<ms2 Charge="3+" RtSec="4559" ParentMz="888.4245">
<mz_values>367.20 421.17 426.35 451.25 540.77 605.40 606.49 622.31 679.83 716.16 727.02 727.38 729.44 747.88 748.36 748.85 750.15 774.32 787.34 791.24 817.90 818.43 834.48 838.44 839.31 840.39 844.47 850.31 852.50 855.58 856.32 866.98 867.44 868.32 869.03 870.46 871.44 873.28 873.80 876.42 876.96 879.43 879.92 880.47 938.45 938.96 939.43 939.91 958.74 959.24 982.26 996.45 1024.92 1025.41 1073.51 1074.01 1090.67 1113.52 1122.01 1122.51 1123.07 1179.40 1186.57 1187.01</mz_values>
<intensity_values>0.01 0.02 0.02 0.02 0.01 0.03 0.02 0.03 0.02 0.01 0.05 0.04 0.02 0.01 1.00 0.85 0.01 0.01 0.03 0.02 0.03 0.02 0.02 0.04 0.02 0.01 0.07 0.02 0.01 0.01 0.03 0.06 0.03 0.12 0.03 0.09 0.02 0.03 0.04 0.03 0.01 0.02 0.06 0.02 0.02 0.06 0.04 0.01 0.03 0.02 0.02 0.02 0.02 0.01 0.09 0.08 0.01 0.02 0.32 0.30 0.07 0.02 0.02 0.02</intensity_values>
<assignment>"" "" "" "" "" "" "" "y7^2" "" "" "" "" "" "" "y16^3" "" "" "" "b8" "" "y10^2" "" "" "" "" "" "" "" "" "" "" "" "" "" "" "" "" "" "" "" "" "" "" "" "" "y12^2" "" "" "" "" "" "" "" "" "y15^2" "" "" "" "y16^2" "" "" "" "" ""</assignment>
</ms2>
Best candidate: SGFEPPGDIEFEDYTQPM[Oxidation]K[TMTpro]R, 90%
Mods: oxidation on M18 and a TMTpro tag on K19
Error: -1.1 ppm
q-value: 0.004
Protein: Formin-binding protein 1 (FNBP1, Q96RU3)
Stretches of unproven order: S1-E4, P6-D8, I9-E10, F11-D13, Y14-R20

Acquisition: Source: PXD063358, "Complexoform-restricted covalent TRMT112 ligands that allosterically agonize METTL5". Species of origin: Homo sapiens. Chemical proteomic (activity-based protein profiling) study of bicyclopyrrolidine acrylamide stereoprobes to find proteins they engage stereoselectively in human cancer cells, leading to a TRMT112 ligand that acts only in the METTL5 complex. These runs are fractions of one TMT multiplex from protein-directed ABPP in Ramos cells pretreated with non-alkyne competitors or DMSO and then with stereomatched alkyne probes. Experimental condition: strain: Ramos; material: cells; extract: streptavidin enrichment of probe-labelled proteins (protein-directed ABPP); method: TMT multiplex, MS3, Orbitrap; multiplexed conditions: DMSO or competitors FWG-1A, FWG-1B, FWG-2A, FWG-2B (50 µM, 3 h) followed by alkyne probes FWG-3A, FWG-3B, FWG-4A, FWG-4B (10 µM, 1 h); fraction: 05. Digest: trypsin. Fragmented using CID. Low-resolution MS/MS; allow 0.5 m/z on fragment masses.